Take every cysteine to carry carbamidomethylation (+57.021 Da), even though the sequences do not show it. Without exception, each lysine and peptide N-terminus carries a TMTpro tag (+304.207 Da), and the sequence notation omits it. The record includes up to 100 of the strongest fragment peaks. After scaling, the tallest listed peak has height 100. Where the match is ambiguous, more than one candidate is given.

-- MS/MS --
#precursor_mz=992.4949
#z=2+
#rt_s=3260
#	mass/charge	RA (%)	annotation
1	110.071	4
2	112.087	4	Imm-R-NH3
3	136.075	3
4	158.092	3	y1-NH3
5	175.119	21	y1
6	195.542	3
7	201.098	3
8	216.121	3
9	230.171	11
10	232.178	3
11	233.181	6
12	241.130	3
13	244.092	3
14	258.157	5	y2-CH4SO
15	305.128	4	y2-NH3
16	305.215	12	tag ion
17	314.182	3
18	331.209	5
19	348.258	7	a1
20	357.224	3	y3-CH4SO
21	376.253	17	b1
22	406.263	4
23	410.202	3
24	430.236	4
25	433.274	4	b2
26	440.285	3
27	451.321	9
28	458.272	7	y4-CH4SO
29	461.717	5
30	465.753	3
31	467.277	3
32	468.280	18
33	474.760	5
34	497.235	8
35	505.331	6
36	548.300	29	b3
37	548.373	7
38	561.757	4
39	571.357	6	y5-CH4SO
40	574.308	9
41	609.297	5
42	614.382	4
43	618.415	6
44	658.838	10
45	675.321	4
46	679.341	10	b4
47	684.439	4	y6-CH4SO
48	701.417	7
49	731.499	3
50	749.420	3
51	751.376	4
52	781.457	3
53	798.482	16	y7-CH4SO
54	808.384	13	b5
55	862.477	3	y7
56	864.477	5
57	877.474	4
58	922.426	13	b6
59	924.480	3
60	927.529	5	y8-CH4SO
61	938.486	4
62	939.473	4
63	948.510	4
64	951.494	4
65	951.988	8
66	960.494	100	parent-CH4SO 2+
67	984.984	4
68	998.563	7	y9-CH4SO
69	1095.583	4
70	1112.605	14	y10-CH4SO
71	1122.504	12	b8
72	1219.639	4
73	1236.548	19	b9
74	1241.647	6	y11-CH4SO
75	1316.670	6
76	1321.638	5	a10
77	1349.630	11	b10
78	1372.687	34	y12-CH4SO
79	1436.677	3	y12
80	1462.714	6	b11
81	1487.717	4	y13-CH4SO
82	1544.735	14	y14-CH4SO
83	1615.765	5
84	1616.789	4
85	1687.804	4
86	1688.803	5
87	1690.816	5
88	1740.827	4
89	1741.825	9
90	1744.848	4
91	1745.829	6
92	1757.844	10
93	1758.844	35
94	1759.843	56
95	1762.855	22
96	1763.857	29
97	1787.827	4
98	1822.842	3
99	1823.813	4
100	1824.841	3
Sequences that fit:
* AGDMENAENILTVM[Oxidation]R (99%)
Modifications: oxidation on M14 | Molecular formula: C75[13C]7H139N21[15N]2O29S2 | Monoisotopic mass: 1982.9726 Da | Precursor mass error: +1.3 ppm | Cleavages seen: 11 of 14 | Order not shown by the fragments: A7-E8, T12-M14

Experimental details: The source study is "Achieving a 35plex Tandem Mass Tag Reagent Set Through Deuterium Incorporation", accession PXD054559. The material is from Homo sapiens. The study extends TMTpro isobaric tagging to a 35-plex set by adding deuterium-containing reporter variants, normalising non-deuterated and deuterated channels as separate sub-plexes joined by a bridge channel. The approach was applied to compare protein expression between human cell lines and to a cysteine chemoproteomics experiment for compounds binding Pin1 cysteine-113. Recorded for this sample: material: cells. The proteins were cleaved with trypsin. The spectra were recorded with HCD fragmentation.